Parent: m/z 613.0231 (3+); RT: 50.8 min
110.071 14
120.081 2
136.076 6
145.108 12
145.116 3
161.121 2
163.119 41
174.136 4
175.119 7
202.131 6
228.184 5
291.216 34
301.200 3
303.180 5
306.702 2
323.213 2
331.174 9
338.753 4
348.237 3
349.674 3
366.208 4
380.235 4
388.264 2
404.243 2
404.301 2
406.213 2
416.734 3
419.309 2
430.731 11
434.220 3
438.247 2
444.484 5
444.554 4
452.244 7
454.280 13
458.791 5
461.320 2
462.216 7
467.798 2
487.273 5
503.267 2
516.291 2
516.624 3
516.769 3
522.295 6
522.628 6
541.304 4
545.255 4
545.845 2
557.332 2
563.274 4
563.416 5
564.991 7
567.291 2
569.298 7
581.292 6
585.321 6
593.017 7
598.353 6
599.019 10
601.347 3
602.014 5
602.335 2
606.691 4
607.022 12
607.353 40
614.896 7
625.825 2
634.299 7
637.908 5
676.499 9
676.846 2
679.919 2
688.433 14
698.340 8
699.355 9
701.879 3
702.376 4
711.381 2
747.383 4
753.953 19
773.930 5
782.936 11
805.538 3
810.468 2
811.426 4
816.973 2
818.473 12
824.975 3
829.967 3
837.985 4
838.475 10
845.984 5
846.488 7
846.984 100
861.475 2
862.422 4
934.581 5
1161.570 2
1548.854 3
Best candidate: [+144.1021]-GEMTALREELK[+144.1021]K[+144.1021]
Probability correct: 0.99
Elemental formula: C71[13C]9H141N20[15N]3O23S
Monoisotopic mass: 1836.0504 Da
Intensity explained: 37%
Bond coverage: 11 of 11
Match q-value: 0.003
Observed mass: 1836.047 Da
Matched peaks:
ion	m/z
prec-NH3+++	607.353
y1	291.216
y10++	753.953
y9++	688.433
y11++	818.473
prec-H2O+++	607.022
intact tag	145.108
y3	676.499
b2	331.174
b5	634.299
b7++	452.244
b3	462.216
b1	202.131
b9++	581.292
y8++	637.908
a2	303.180
y2	563.416
y5	934.581
b11++	773.930
y5-H2O++	458.791
b6	747.383
a1	174.136
b4-H2O	545.255
y3++	338.753
b8++	516.769
a3	434.220
y4	805.538
y9-NH3++	679.919
b9	1161.570
y6++	545.845
y5++	467.798

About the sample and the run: In terms of species, the sample is from Homo sapiens. Sample conditions: strain: HCT116; material: cells; health: colorectal cancer; itraq mix: metastatic clone (116, 117) vs non-metastatic parent clone (114, 115). Protease for the digest: trypsin. Acquisition was done on LTQ Orbitrap Velos.